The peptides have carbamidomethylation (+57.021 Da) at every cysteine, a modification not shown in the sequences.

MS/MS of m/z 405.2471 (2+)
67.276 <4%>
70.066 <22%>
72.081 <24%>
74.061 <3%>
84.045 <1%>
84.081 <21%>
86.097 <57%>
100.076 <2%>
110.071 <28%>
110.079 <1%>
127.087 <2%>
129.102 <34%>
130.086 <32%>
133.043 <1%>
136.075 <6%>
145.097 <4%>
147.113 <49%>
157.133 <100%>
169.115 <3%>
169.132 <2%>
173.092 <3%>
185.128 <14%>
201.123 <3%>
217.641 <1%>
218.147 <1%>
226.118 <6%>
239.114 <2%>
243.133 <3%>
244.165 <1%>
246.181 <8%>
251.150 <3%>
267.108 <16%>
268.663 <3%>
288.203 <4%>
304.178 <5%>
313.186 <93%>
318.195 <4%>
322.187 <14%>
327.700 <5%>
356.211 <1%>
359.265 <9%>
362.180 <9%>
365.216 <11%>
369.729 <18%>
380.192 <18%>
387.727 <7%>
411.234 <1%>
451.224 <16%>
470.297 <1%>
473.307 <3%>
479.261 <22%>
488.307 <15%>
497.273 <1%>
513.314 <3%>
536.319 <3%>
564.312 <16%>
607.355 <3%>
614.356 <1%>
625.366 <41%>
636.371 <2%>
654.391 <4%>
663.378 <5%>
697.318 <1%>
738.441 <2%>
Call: ELHALVK (prob. 0.75)
Neutral mass: 808.480 Da
Matched peaks:
mz,ion
86.097,immonium L/I
147.113,y1
129.102,y1-H2O
130.086,y1-NH3
110.071,immonium H
72.081,immonium V
84.081,immonium K-NH3
380.192,b3
451.224,b4
564.312,b5
322.187,internal-LHA
362.180,b3-H2O
359.265,y3
246.181,y2
226.118,b4++
663.378,b6
243.133,b2
536.319,a5
84.045,immonium E-H2O

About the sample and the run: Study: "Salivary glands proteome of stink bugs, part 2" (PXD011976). This one is from Nezara viridula. Peptides were generated by digestion with trypsin. Instrument: Q Exactive Plus.